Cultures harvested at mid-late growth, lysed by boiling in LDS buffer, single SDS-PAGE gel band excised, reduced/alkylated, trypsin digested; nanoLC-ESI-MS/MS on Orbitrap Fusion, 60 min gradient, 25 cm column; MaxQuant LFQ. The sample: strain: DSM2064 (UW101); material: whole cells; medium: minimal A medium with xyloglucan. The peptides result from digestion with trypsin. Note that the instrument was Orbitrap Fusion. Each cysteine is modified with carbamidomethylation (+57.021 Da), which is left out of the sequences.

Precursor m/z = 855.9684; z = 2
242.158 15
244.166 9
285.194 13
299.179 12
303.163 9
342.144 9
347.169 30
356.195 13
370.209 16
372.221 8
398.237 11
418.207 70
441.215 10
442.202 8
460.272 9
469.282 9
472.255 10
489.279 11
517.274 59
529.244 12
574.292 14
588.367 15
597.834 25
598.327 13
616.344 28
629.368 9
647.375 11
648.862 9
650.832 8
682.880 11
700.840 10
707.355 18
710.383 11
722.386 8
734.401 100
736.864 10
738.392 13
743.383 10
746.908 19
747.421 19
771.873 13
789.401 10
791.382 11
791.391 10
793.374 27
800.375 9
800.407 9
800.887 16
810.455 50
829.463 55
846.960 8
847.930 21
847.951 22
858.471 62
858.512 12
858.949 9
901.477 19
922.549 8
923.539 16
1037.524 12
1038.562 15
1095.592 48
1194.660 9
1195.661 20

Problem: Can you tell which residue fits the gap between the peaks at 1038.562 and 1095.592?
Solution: The residue matching the gap of 57.030 is glycine (G), residue mass 57.021.

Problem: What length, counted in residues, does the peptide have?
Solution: Its length is 16 residues.

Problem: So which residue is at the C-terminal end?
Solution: Arginine [R].

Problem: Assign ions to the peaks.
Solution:
* 347.169 = b3+
* 398.237 = int(QAVV)
* 418.207 = b4+
* 489.279 = a5+
* 517.274 = b5+
* 597.834 = y11++
* 598.327 = b6-H2O+
* 616.344 = b6+
* 647.375 = y12++
* 682.880 = y13++
* 738.392 = y14-NH3++
* 746.908 = y14++
* 810.455 = y7+
* 846.960 = precursor-H2O++
* 901.477 = b9+
* 923.539 = y8+
* 1038.562 = y9+
* 1095.592 = y10+
* 1194.660 = y11+

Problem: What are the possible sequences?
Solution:
1. AFQAVVGDLPQANKPR - secure